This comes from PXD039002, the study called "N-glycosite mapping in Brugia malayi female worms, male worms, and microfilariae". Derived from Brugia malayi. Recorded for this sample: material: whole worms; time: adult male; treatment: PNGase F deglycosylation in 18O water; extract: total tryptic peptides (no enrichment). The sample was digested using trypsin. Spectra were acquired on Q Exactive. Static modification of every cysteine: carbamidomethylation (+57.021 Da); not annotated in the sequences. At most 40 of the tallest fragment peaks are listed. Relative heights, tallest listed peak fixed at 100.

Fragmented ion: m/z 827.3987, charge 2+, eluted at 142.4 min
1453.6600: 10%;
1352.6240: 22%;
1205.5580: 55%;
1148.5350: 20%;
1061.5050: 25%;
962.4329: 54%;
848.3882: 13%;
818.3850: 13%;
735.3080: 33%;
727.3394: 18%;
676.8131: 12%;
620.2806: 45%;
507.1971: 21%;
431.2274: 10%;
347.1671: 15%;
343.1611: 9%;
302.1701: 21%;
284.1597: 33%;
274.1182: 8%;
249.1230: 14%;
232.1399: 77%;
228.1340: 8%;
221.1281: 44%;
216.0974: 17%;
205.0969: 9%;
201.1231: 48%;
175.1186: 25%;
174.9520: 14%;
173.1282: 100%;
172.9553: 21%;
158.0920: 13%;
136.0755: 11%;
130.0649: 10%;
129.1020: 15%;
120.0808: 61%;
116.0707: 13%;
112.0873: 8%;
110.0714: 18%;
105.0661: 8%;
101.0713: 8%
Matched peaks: 175.1186: y1 +R, 232.1399: y2 +G, 347.1671: y3 +D, 507.1971: y4 +C, 620.2806: y5 +L, 735.3080: y6 +D, 848.3882: y7 +L, 962.4329: y8 +N, 1061.5050: y9 +V, 1148.5350: y10 +S, 1205.5580: y11 +G, 1352.6240: y12 +F, 676.8131: y12^2, 1453.6600: y13 +T, 727.3394: y13^2, 201.1231: b2 +SL, 302.1701: b3 +T, 158.0920: y1-17, 284.1597: b3-18, 431.2274: b4-18, 173.1282: a2, 818.3850: prec-18^2, 205.0969: int. FG, 221.1281: int. TF-28, 228.1340: int. NL, 249.1230: int. TF, 343.1611: int. NLD, 112.0873: immonium R-17, 120.0808: immonium F
Likeliest peptide: SLTFGSVNLDLCDGR
Assignment confidence: near certain, 99%
Molecular formula: C69H112N20O25S
Monoisotopic mass: 1652.7828 Da
Mass error: +0.0 ppm
Explained intensity: 85%
Bonds covered: 13 of 14
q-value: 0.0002